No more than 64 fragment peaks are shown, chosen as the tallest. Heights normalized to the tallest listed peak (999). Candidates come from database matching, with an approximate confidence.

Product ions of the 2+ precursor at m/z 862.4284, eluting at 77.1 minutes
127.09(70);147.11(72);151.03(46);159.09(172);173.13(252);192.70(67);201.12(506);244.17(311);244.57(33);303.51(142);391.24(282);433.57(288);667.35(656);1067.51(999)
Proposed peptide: TVVWNGPM[Oxidation]GVFEFPK
Estimated probability: 90%
Modified residues: oxidation on M8; Molecular formula: C82H118N18O21S; Precursor mass error: -1.0 ppm; Intensity explained: 83%; Bond coverage: 6 of 14; Protein match: Phosphoglycerate kinase (CHLRE_11g467770v5, A8JC04); Organism: Chlamydomonas reinhardtii; Neutral mass: 1722.842 Da; Residues whose order the peaks leave open: T1-V2, V3-G6, P7-V10, F11-E12
Annotation: 147.11 -> y1; 159.09 -> W immonium; 173.13 -> a2; 201.12 -> b2; 244.17 -> y2; 391.24 -> y3; 667.35 -> y5; 1067.51 -> y9

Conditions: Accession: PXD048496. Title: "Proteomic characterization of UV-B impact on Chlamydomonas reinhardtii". Sample organism: Chlamydomonas reinhardtii. Sample details: material: cells, membrane-enriched pellet; treatment: control (UV-B blocked); time: 16 h; medium: High Salt Medium. Digestion of the proteins employed trypsin. Which instrument? Q Exactive HF.